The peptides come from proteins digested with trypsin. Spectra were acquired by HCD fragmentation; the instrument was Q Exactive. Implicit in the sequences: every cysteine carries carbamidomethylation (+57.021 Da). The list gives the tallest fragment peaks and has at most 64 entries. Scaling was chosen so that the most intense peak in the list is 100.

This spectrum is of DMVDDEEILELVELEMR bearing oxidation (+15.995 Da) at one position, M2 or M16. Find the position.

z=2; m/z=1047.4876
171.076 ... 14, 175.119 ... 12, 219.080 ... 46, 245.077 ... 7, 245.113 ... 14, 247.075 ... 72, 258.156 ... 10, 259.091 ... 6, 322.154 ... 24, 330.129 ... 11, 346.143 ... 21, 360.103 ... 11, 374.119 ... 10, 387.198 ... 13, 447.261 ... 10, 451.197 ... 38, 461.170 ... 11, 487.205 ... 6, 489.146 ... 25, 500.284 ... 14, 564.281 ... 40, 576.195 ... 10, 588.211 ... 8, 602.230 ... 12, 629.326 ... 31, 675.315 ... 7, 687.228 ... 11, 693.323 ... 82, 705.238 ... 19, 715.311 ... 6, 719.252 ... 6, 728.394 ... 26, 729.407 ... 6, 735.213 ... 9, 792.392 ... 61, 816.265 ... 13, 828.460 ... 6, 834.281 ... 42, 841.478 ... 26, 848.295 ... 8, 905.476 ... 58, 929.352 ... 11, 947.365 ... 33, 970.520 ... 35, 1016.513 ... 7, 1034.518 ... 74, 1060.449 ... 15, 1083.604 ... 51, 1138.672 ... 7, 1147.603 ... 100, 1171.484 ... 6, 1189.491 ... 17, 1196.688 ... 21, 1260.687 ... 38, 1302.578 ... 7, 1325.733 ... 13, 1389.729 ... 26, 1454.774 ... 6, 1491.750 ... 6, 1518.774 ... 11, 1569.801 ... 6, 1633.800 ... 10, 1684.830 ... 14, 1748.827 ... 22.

Modified at M16: DMVDDEEILELVELEM[Oxidation]R. M16 fits y5 at 693.323, y8 at 1034.518 and y9 at 1147.603; the alternative, M2, fails to.

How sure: 0.99
Assignments: y1 +R (175.119), y2 +M[Oxidation] (322.154), y3 +E (451.197), y4 +L (564.281), y5 +E (693.323), y6 +V (792.392), y7 +L (905.476), y8 +E (1034.518), y9 +L (1147.603), y10 +I (1260.687), y11 +E (1389.729), y12 +E (1518.774), y13 +D (1633.800), y14 +D (1748.827), b2 +DM (247.075), b3 +V (346.143), b4 +D (461.170), b5 +D (576.195), b6 +E (705.238), b7 +E (834.281), b8 +I (947.365), b9 +L (1060.449), b10 +E (1189.491), b11 +L (1302.578), y2-CH4SO (258.156), y3-CH4SO (387.198), y4-CH4SO (500.284), y5-CH4SO (629.326), y5-H2O (675.315), y6-CH4SO (728.394), y7-CH4SO (841.478), y8-CH4SO (970.520), y8-H2O (1016.513), y9-CH4SO (1083.604), y10-CH4SO (1196.688), y11-CH4SO (1325.733), y12-CH4SO (1454.774), y13-CH4SO (1569.801), y14-CH4SO (1684.830), b6-H2O (687.228), b7-H2O (816.265), b8-H2O (929.352), b10-H2O (1171.484), a2 (219.080), internal DE (245.077), internal EE (259.091), internal VDD (330.129), internal DDE (360.103), internal DEE (374.119), internal DEEI (487.205), internal DDEE (489.146)